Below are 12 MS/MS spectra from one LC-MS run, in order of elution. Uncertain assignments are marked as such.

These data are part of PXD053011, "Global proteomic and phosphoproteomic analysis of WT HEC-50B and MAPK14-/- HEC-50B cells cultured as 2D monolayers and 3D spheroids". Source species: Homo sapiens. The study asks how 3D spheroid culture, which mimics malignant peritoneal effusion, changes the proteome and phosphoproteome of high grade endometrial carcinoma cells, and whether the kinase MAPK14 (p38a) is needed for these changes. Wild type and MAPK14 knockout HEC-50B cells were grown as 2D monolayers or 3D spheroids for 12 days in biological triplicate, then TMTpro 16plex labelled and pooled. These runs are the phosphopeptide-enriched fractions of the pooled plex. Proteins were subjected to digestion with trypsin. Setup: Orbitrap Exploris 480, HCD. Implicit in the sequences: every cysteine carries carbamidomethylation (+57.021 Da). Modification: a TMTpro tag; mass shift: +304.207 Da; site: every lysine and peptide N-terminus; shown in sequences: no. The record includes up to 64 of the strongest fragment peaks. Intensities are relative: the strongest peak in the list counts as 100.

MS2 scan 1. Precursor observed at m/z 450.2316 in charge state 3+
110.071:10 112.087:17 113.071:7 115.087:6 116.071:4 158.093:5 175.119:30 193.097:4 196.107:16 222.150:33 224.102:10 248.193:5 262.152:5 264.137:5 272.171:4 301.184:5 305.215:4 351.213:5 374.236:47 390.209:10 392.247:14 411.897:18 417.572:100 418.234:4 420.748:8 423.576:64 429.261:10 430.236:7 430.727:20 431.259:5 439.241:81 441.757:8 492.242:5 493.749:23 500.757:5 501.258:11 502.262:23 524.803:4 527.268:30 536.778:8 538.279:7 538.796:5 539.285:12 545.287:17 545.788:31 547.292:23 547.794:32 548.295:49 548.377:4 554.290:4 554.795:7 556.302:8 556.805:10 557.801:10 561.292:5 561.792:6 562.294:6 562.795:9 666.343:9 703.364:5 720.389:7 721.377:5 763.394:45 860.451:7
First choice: S[+79.9663]PPRHQSR [90%]
Identified fragments: 417.572 (p-H3PO4^3+) | 439.241 (y7^2+) | 763.394 (y6-NH3) | 527.268 (y4) | 175.119 (y1) | 430.727 (y7-NH3^2+) | 112.087 (Imm-R-NH3) | 110.071 (Imm-H) | 390.209 (y3) | 666.343 (y5-NH3) | 860.451 (y7-NH3) | 430.236 (y7-H2O^2+) | 538.796 (b7-H3PO4^2+) | 262.152 (y2) | 264.137 (y4^2+) | 351.213 (internal-PPR) | 158.093 (y1-NH3) | 431.259 (b5-H3PO4^2+) | 703.364 (internal-PPRHQS) | 305.215 (whole tag)

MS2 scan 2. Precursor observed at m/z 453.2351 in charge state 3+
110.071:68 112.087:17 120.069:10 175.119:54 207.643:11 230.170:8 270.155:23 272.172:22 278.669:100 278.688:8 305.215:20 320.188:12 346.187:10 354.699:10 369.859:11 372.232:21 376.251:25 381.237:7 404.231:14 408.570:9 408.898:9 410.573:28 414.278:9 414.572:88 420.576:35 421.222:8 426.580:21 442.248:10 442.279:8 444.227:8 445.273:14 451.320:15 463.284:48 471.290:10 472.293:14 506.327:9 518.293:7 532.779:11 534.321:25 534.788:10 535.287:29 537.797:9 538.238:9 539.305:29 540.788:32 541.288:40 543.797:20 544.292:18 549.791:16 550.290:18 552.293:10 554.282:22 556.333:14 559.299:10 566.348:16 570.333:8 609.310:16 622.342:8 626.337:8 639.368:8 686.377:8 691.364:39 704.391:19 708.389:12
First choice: ASAST[+79.9663]PQRR [65%]
Identified fragments: 278.669 (y4^2+) | 175.119 (y1) | 463.284 (b2) | 420.576 (p-H3PO4^3+) | 539.305 (y4-NH3) | 376.251 (b1) | 534.321 (b3) | 270.155 (y4-NH3^2+) | 305.215 (whole tag) | 704.391 (b5-H3PO4) | 112.087 (Imm-R-NH3) | 445.273 (b2-H2O) | 556.333 (y4) | 320.188 (y5-H3PO4^2+) | 442.248 (y3-NH3) | 506.327 (a3) | 639.368 (y5-H3PO4)

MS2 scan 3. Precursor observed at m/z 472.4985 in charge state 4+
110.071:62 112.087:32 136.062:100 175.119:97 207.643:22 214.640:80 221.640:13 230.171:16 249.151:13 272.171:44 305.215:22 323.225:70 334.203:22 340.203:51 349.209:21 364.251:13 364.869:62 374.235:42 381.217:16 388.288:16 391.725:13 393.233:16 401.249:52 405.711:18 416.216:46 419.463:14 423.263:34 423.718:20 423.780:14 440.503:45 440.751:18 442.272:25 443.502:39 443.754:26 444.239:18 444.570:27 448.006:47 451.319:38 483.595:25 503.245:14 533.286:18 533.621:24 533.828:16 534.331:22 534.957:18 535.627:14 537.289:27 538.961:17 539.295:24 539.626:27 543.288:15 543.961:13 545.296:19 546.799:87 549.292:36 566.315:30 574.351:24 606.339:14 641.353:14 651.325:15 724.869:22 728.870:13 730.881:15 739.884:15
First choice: no confident match

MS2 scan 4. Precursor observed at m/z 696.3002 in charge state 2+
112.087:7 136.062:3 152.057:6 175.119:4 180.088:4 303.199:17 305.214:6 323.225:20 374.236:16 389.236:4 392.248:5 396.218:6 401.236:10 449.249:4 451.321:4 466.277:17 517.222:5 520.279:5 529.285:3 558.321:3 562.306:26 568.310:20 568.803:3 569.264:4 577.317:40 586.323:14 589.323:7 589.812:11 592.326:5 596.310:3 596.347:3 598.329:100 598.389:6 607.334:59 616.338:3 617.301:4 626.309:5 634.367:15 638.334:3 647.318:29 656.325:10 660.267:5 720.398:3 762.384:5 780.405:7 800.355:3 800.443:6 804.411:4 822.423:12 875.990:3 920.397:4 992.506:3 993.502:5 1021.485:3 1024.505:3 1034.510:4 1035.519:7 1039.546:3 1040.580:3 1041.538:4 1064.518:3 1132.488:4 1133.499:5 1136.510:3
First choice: unidentified

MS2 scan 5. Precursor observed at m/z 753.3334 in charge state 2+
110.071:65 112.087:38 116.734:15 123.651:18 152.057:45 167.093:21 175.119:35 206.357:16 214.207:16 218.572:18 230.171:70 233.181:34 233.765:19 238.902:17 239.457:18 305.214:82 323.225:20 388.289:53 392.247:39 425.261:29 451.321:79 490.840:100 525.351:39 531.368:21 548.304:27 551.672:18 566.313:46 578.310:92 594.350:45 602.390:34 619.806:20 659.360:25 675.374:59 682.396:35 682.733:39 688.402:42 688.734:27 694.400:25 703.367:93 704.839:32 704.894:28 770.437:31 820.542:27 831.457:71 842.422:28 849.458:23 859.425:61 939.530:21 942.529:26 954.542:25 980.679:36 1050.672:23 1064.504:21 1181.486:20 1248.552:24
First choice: no confident match

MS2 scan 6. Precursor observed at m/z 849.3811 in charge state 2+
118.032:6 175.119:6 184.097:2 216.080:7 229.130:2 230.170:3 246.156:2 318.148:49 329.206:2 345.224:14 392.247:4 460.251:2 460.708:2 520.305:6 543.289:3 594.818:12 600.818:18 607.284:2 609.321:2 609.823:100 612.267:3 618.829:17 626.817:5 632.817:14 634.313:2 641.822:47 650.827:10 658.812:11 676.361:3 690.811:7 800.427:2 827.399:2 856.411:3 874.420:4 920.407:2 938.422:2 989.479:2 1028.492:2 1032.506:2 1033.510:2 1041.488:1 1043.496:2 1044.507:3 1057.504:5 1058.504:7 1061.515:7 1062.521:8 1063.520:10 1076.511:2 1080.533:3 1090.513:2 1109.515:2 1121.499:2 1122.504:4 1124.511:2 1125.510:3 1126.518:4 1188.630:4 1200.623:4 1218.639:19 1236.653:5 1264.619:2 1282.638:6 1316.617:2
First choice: unidentified

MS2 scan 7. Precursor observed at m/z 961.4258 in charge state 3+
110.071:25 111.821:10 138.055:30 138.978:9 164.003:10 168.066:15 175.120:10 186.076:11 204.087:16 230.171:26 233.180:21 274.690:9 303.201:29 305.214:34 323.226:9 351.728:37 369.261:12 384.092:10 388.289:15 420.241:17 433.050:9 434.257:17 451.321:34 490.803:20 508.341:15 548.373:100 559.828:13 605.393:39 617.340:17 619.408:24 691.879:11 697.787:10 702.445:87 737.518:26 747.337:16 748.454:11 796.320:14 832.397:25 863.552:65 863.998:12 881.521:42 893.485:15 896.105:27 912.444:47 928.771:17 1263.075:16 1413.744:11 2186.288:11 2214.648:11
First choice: DDRSDIESSS[+79.9663]DEEDSEPPGK [80%]
Identified fragments: 702.445 (y4) | 605.393 (y3) | 351.728 (y4^2+) | 451.321 (y1) | 305.214 (whole tag) | 303.201 (y3^2+) | 928.771 (p-H3PO4^3+) | 420.241 (b1) | 747.337 (b11-H3PO4^2+) | 508.341 (y2) | 796.320 (b11^2+)

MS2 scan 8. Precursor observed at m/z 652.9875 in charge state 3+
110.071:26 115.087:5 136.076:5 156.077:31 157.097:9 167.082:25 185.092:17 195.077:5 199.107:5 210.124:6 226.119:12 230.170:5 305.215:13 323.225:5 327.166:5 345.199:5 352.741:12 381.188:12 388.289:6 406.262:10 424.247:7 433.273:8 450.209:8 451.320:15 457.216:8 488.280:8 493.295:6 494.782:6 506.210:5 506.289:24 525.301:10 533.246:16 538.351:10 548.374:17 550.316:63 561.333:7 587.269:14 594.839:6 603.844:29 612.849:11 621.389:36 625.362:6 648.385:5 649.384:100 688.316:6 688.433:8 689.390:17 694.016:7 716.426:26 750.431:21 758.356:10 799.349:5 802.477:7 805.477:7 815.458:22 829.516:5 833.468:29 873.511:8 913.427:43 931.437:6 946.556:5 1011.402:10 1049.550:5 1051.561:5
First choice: unassigned

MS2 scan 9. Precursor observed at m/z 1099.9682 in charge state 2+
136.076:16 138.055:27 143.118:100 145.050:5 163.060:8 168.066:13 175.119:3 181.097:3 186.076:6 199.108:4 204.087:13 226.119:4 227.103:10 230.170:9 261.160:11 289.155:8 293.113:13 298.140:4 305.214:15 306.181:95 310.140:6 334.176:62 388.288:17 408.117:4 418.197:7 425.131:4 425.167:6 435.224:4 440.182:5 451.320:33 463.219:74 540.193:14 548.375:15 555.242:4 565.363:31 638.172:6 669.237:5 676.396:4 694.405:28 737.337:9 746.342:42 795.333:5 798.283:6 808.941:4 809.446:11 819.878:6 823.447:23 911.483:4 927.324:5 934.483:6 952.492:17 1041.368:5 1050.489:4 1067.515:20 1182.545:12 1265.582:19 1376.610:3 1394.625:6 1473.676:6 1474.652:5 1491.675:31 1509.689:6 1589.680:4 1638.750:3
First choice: unidentified

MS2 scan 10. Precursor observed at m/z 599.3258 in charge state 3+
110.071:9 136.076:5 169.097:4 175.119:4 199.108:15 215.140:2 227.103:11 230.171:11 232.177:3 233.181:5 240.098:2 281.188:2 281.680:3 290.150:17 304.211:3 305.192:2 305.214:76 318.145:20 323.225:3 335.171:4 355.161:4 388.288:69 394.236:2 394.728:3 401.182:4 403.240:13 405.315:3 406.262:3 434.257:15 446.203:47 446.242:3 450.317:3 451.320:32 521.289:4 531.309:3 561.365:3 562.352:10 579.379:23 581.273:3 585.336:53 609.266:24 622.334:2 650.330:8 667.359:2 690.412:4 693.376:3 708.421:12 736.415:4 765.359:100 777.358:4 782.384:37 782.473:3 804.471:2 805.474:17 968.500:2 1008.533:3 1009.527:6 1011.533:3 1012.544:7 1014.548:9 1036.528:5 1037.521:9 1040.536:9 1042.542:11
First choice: TS[+79.9663]PALHPEQK [65%]
Identified fragments: 305.214 (whole tag) | 451.320 (y1) | 579.379 (y2) | 805.474 (y4) | 403.240 (y4^2+) | 708.421 (y3) | 562.352 (y2-NH3) | 110.071 (Imm-H) | 690.412 (y3-H2O) | 394.728 (y4-NH3^2+) | 281.680 (y2-NH3^2+) | 406.262 (b1) | 561.365 (y2-H2O) | 394.236 (y4-H2O^2+)

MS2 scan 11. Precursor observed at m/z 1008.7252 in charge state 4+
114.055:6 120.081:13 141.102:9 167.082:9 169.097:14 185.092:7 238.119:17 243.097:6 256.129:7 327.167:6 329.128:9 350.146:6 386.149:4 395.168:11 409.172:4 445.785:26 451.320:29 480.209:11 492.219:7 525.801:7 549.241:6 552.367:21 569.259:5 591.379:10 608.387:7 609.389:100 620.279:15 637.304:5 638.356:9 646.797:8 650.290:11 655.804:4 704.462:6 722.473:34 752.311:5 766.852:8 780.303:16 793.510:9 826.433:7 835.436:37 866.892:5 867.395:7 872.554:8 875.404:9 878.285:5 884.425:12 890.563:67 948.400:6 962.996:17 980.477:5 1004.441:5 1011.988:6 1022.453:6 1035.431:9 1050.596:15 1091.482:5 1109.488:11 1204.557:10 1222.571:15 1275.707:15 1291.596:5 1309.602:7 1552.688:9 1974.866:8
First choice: unassigned

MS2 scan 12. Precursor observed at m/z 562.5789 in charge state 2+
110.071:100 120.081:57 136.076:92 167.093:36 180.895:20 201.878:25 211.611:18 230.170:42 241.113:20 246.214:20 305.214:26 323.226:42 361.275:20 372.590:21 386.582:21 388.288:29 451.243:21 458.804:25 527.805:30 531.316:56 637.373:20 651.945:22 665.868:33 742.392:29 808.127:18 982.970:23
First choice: unassigned